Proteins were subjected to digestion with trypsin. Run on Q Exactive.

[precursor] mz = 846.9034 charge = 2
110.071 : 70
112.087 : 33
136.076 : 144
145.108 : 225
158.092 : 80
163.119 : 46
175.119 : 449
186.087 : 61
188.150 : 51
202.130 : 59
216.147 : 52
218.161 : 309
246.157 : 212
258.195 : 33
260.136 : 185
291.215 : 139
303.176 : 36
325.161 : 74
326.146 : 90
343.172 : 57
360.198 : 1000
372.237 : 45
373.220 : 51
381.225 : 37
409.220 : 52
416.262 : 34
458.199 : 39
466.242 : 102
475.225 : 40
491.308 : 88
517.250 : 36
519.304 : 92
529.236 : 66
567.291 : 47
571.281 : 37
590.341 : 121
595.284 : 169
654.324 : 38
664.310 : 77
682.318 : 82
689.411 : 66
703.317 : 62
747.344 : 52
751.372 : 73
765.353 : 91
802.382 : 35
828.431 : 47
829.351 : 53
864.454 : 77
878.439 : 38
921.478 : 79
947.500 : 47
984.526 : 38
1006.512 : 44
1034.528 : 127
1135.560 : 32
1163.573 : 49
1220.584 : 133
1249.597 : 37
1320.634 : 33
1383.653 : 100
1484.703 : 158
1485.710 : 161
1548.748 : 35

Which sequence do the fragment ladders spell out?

The precursor, m/z 846.9034 with charge state 2+, has neutral mass 1691.792 Da.

The y series is read from the C-terminus and starts from water plus a proton (19.018):
y1 175.119: +156.101 = R
y2 303.176: +128.057 = Q
y3 360.198: +57.022 = G
y4 475.225: +115.027 = D
y6 751.372: +276.147 = a gap that could be L/I + Y
y7 864.454: +113.082 = L/I
Last y ion to MH+: 828.35 = residues left unassigned

b ions in order from the N-terminus, measured from a proton (1.007):
b1 246.157: +245.150 = T with the terminal +144.10
b2 409.220: +163.063 = Y
b3 466.242: +57.022 = G
b4 595.284: +129.042 = E
b5 682.318: +87.034 = S
b6 829.351: +147.033 = M(+15.99)

Putting the steps together: (itraq4)-TYGESM(ox)L{276.147}DGQR. This is not a full sequence. Leu and Ile weigh the same, so both are written L.

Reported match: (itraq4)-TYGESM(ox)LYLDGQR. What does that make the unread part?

YL weighs 276.147, for the gap of 276.147.
Whole peptide: calculated 1691.795 Da, measured 1691.792.

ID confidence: 99%
Assigned peaks: 175.12 = y1 +R; 303.18 = y2 +Q; 360.20 = y3 +G; 475.23 = y4 +D; 751.37 = y6 +YL; 864.45 = y7 +L; 246.16 = b1 +(itraq4)-T; 409.22 = b2 +Y; 466.24 = b3 +G; 595.28 = b4 +E; 682.32 = b5 +S; 829.35 = b6 +M(ox); 158.09 = y1-17; 343.17 = y3-17; 458.20 = y4-17; 571.28 = y5-17; 947.50 = y8-64; 1034.53 = y9-64; 1163.57 = y10-64; 1220.58 = y11-64; 1383.65 = y12-64; 664.31 = b5-18; 765.35 = b6-64; 878.44 = b7-64; 218.16 = a1; 381.23 = a2; 567.29 = a4; 654.32 = a5; 186.09 = int. GQ; 112.09 = Imm-R-17; 136.08 = Imm-Y; 145.11 = cleaved tag